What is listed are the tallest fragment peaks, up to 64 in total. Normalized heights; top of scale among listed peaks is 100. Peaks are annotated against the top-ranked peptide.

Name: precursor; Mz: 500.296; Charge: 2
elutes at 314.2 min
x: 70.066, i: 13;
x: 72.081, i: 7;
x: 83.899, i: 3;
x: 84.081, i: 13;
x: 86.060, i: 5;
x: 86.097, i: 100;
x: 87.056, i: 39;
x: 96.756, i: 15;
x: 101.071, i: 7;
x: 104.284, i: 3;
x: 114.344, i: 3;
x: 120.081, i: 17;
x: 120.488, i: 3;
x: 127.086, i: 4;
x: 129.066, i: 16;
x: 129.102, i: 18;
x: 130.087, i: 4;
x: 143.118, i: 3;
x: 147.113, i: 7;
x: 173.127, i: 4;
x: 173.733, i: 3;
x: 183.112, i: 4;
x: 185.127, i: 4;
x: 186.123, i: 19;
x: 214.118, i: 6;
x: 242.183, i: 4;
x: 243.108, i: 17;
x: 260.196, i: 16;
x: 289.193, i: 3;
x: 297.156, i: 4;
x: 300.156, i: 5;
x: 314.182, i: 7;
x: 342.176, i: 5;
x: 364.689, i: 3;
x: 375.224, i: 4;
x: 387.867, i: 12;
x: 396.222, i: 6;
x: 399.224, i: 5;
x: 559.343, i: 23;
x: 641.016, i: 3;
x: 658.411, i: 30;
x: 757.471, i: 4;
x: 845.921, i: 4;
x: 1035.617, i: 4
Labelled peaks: y1 at 147.113; y2 at 260.196; y3 at 375.224; y5 at 559.343; y6 at 658.411; y7 at 757.471; b2 at 129.066; b3 at 243.108; b4 at 342.176; y1-H2O at 129.102; y1-NH3 at 130.087; a2 at 101.071; a4 at 314.182; int IA at 185.127; int NV-CO at 186.123; int NV at 214.118; int IAD at 300.156; int VIAD at 399.224; V immonium at 72.081; K-NH3 immonium at 84.081; L/I immonium at 86.097; N immonium at 87.056
Proposed peptides:
1. GANVVIADIK (firm)
Molecular formula: C44H78N12O14
Calculated monoisotopic mass: 998.5760 Da
Intensity explained: 74%
Cleavages seen: 7 of 9
Residues whose order the peaks leave open: G1-A2, I6-A7

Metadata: The origin of the sample is Trichoplax sp. H2. Conditions of this sample: material: whole animals. Proteins were proteolysed with trypsin. Data were collected with HCD fragmentation on Q Exactive.